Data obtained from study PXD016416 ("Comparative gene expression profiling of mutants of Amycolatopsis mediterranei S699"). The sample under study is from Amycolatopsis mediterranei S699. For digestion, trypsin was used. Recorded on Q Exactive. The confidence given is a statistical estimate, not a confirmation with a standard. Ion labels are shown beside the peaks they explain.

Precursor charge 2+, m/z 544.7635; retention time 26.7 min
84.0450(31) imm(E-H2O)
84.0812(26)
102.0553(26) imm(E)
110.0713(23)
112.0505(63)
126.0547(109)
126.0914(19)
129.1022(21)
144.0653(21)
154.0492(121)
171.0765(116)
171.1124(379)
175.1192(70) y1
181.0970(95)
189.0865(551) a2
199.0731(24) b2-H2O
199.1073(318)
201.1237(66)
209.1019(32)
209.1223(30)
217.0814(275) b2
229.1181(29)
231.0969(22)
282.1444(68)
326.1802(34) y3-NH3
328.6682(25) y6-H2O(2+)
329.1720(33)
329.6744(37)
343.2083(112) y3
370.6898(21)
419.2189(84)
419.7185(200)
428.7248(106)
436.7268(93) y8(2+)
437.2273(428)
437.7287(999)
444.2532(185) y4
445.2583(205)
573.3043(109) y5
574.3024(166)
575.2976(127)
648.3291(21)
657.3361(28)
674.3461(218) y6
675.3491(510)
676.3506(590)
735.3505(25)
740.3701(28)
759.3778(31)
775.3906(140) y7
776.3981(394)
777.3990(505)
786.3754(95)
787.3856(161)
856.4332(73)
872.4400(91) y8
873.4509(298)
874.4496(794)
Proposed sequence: SEPTTETPAR
P(correct): 99%
Molecular formula: C44H73N13O19
Monoisotopic mass: 1087.5146 Da
Matched intensity: 21%
From protein: Small ribosomal subunit protein uS17 (rpsQ, A0A9R0U646)
Position in protein: 2-11
Taxon: Amycolatopsis mediterranei